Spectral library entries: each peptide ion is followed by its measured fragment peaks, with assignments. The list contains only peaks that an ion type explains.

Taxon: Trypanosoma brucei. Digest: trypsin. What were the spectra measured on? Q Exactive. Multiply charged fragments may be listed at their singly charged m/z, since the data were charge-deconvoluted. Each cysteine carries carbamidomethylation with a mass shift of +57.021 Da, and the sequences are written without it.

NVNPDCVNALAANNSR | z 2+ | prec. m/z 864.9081
175.119; 9.4 [y1]
185.093; 3.0 [internal-PD-28]
186.124; 64.5 [a2]
197.092; 8.0 [b2-17]
212.104; 7.7 [internal-NP]
213.088; 2.2 [internal-PD]
214.119; 58.7 [b2]
262.150; 3.6 [y2]
311.136; 7.3 [b3-17]
311.171; 1.9 [internal-VNP]
327.132; 3.5 [internal-NPD]
328.162; 13.5 [b3]
373.117; 14.6 [internal-PDC]
376.192; 2.7 [y3]
472.185; 8.1 [internal-PDCV]
487.161; 6.2 [internal-NPDC]
490.238; 13.6 [y4]
561.275; 36.0 [y5]
586.229; 6.6 [internal-PDCVN]
632.311; 67.5 [y6]
657.269; 8.0 [internal-PDCVNA]
701.337; 17.0 [y13^2+]
745.396; 42.1 [y7]
816.432; 31.8 [y8]
913.449; 2.5 [y9-17]
930.478; 89.0 [y9]
1029.543; 33.3 [y10]
1189.579; 20.0 [y11]
1401.653; 100.0 [y13]
Confidence: 0.99

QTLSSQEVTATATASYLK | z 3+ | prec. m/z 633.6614
101.071; 18.0 [a1]
102.055; 33.4 [immonium E]
129.102; 21.0 [y1-18]
130.086; 15.1 [y1-17]
136.076; 26.3 [immonium Y]
145.097; 31.3 [internal-TA-28]
147.113; 26.5 [y1]
155.082; 13.0 [internal-TA-18]
173.092; 30.2 [internal-TA]
173.128; 11.4 [internal-LS-28]
183.113; 19.0 [internal-LS-18]
201.123; 21.9 [internal-LS]
212.103; 11.3 [b2-18]
216.098; 12.9 [internal-SQ]
230.113; 15.5 [b2]
258.109; 10.5 [internal-QE]
260.197; 22.8 [y2]
325.187; 8.5 [b3-18]
345.140; 8.6 [internal-SQE]
413.203; 24.4 [b4-17]
423.260; 17.7 [y3]
432.170; 10.3 [internal-SSQE]
499.253; 21.1 [b5-18]
510.292; 36.0 [y4]
517.262; 14.1 [b5]
581.331; 33.1 [y5]
627.305; 44.4 [b6-18]
645.319; 20.0 [b6]
682.377; 93.8 [y6]
753.415; 72.2 [y7]
756.347; 78.8 [b7-18]
774.364; 81.7 [b7]
836.454; 18.3 [y8-18]
854.460; 100.0 [y8]
907.487; 19.1 [y9-18]
925.502; 54.8 [y9]
956.469; 56.0 [b9-18]
1008.534; 43.6 [y10-18]
1026.547; 94.6 [y10]
1027.511; 8.9 [b10-18]
1107.600; 8.3 [y11-18]
Confidence: 0.99